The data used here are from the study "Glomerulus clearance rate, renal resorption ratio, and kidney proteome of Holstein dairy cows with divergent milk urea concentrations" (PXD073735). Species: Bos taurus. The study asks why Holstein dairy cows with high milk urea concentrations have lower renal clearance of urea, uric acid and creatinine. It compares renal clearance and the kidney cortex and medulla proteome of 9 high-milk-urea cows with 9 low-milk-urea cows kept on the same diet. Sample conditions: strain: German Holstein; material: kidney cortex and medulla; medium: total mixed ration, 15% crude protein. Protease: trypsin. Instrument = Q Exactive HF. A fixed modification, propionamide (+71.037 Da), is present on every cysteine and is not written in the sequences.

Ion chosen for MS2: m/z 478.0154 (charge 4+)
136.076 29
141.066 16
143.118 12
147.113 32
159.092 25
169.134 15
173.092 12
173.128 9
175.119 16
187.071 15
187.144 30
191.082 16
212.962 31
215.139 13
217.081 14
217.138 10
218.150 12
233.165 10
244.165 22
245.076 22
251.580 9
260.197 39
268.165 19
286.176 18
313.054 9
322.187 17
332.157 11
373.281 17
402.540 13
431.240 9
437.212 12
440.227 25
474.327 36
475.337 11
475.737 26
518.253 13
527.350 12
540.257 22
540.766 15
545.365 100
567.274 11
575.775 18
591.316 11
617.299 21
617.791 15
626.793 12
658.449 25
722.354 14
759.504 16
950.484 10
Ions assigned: 545.365 y5, 260.197 y2, 474.327 y4, 147.113 y1, 187.144 y3 2+, 475.737 b9 2+, 658.449 y6, 245.076 internal-DE, 540.257 b10 2+, 617.299 b12-H2O 2+, 268.165 internal-ATI-H2O, 286.176 internal-ATI, 575.775 b11 2+, 373.281 y3, 759.504 y7, 617.791 b12-NH3 2+, 187.071 b2, 722.354 b7, 217.081 internal-DE-CO, 215.139 internal-TI, 173.092 internal-AT, 527.350 y5-H2O
Best hit: GEHKNGVLDEATIATILK
Chance of being right: 0.99
PTMs: none
Intensity explained: 57%
Bonds covered: 11 of 17
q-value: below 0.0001
From protein: Serine/threonine-protein kinase OSR1 (OXSR1, F1MYV9)
Protein positions: 111-128
Protein's organism: Bos taurus
Neutral mass: 1908.032 Da
Residues the ladder does not order: G1-E2, H3-V7, L8-D9